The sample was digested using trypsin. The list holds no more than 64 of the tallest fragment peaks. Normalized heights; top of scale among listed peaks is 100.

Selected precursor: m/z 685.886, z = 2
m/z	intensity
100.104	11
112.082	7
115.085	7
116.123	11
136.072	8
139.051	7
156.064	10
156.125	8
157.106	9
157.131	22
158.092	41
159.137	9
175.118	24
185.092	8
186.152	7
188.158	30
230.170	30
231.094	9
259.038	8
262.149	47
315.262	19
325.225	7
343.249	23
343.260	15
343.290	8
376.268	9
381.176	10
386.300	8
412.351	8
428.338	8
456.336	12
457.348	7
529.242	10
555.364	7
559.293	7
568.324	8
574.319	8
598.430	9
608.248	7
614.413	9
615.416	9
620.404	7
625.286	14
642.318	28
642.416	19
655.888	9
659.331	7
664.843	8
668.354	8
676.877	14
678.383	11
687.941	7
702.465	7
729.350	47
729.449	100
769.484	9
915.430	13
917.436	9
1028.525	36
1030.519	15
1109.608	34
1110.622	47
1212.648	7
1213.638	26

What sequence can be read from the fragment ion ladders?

The precursor at m/z 685.886, charge 2+, has a neutral mass of 1369.757 Da.

y series read C-terminus first; origin at water plus a proton (19.018):
y1 175.118: +156.100 = R
y2 262.149: +87.031 = S
y 642.318: +380.169 = residues left unassigned
y 729.350: +87.032 = S
y 915.430: +186.080 = W
y 1028.525: +113.095 = L/I
MH+ - last y ion: 342.24 = L/I with the terminal +229.16

Start at 1.007 (a proton) and follow the b series from the N-terminus:
b1 343.249: +342.242 = L/I with the terminal +229.16
b2 456.336: +113.087 = L/I
b3 642.416: +186.080 = W
b4 729.449: +87.033 = S
b 1109.608: +380.159 = residues left unassigned
Delta mass, final b ion to full peptide (MH+ minus water): 243.15 = a mass that would fit R + S

The steps fix [TMT6plex]-LLWS<380.159>SR, where a mass stands for residues that they leave open. L is written for L/I.

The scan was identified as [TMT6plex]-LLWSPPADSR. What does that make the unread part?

The gap of 380.159 is PPAD, calculated 380.170.
The whole peptide comes to 1369.756 Da, against 1369.757 measured.

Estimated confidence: 99%
Ions assigned:
  157.106 y1-H2O
  158.092 y1-NH3
  175.118 y1
  185.092 SP internal
  230.170 intact tag
  262.149 y2
  315.262 a1
  343.249 b1
  381.176 PPAD internal
  428.338 a2
  456.336 b2
  614.413 a3
  625.286 y6-NH3
  642.318 y6
  642.416 b3
  676.877 precursor-H2O^2
  729.350 y7
  729.449 b4
  915.430 y8
  1028.525 y9
  1109.608 b8